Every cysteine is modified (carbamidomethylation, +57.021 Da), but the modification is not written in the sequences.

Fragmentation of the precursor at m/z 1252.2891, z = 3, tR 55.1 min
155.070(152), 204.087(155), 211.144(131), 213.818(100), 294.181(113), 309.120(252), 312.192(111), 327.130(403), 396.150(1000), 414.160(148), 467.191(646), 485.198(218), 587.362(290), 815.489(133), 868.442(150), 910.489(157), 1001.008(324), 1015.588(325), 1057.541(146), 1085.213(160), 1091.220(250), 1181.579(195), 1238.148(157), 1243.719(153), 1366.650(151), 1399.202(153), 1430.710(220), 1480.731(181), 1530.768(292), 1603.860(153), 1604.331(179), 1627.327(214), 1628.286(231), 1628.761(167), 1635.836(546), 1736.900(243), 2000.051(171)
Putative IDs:
  [Gln->pyro-Glu]-QSQSAPLTVEEQIM[Oxidation]TIYTGTNGYLDSLEVGQVRK 90%
PTMs: cyclisation to pyroglutamate on the N-terminus and oxidation on M14; Calculated mass: 3753.8407 Da; Error: +1.3 ppm; Cleavages seen: 10 of 33; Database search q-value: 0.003; Neutral mass: 3753.845 Da; Order taken from the database: Q1-Q3, P6-L7, T8-V9, E10-T18, G19-Y23, L24-D25, S26-L27, E28-V29, G30-K34
Identified fragments:
211.14	int PL
294.18	y5++
309.12	b3-H2O+
312.19	int PLT
327.13	b3+
396.15	b4-H2O+
414.16	b4+
467.19	b5-H2O+
485.20	b5+
587.36	y5+
815.49	y7+
868.44	y16++
1015.59	y9+
1243.72	y11+
1430.71	y25++
1530.77	y27++
1627.33	y29-NH3++
1635.84	y29++

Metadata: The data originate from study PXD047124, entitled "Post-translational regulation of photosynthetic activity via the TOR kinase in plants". Taxon: Nicotiana benthamiana. Cleavage enzyme: trypsin. Instrument = Q Exactive; fragmentation = HCD.